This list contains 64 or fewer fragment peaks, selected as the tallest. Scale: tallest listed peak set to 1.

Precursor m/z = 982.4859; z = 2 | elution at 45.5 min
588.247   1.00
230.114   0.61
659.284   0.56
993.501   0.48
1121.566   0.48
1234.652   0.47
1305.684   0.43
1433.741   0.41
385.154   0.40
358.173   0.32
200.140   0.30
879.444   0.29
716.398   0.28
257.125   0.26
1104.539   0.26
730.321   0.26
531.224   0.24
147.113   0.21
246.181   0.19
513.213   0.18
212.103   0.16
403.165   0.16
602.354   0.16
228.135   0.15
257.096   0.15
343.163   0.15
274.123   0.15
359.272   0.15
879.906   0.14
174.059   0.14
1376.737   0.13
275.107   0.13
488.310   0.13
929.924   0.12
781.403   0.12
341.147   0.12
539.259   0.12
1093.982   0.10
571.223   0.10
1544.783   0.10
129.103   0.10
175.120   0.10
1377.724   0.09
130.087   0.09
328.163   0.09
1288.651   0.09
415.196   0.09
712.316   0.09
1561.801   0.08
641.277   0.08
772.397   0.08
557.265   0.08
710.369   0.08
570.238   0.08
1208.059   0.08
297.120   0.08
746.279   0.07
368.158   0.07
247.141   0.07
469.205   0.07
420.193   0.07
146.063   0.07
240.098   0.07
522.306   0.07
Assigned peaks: y1 +K at 147.113 | y2 +V at 246.181 | y3 +L at 359.272 | y4 +E at 488.310 | y5 +N at 602.354 | y6 +N at 716.398 | y8 +NY at 993.501 | y9 +Q at 1121.566 | y10 +L at 1234.652 | y11 +A at 1305.684 | y12 +A at 1376.737 | y13 +G at 1433.741 | y14 +Q at 1561.801 | y14++ at 781.403 | b1 +[Acetyl]-M at 174.059 | b2 +T at 275.107 | b3 +Q at 403.165 | b4 +Q at 531.224 | b5 +G at 588.247 | b6 +A at 659.284 | b7 +A at 730.321 | y1-H2O at 129.103 | y1-NH3 at 130.087 | y9-NH3 at 1104.539 | y11-NH3 at 1288.651 | y14-NH3 at 1544.783 | y14-H2O++ at 772.397 | b2-H2O at 257.096 | b3-H2O at 385.154 | b4-H2O at 513.213 | b5-H2O at 570.238 | b5-NH3 at 571.223 | b6-H2O at 641.277 | b7-H2O at 712.316 | a1 at 146.063 | int. TQ-H2O at 212.103 | int. TQ at 230.114 | int. QQ at 257.125 | int. QGAA at 328.163 | int. TQQ at 358.173 | int. TQQG at 415.196
Best candidate: [Acetyl]-MTQQGAALQNYNNELVK
Confidence: confident
Modifications: acetylation on the N-terminus; Elemental formula: C83H134N24O29S; Explained intensity: 78%; Bonds covered: 15 of 16; Neutral mass: 1962.957 Da; Residues whose order the peaks leave open: N10-Y11

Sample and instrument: Organism of origin: Homo sapiens. Digestion enzyme: trypsin. Precursors were fragmented using HCD.